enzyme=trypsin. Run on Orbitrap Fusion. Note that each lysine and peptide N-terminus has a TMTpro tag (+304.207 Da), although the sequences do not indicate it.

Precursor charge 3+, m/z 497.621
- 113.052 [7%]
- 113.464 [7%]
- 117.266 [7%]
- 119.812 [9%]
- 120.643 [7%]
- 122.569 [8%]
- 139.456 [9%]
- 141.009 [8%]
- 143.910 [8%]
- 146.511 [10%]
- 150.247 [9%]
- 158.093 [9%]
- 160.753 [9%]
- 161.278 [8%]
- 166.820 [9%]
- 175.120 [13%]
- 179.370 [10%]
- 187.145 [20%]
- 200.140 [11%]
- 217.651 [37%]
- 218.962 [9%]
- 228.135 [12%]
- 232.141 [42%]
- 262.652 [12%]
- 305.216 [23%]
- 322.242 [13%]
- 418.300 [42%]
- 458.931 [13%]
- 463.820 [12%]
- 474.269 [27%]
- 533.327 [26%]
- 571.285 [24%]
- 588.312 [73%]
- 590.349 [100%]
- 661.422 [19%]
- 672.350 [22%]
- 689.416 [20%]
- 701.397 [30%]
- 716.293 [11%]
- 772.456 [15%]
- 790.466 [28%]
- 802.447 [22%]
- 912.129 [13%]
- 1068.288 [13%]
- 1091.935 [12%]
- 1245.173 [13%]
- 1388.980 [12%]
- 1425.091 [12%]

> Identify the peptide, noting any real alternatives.
- LN(+0.98)GVTLNLEGR (0.99)

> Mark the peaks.
y1 (175.120), y2 (232.141), y4 (474.269), y5 (588.312), y6 (701.397), y7 (802.447), b1 (418.300), b2 (533.327), b3 (590.349), b4 (689.416), b5 (790.466), y1-NH3 (158.093), y5-NH3 (571.285), b5-H2O (772.456), a4 (661.422), int LN-CO (200.140), int LN (228.135), tag ion (305.216)

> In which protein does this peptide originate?
Contactin-associated protein 1 (Cntnap1, O54991), residues 937 to 947.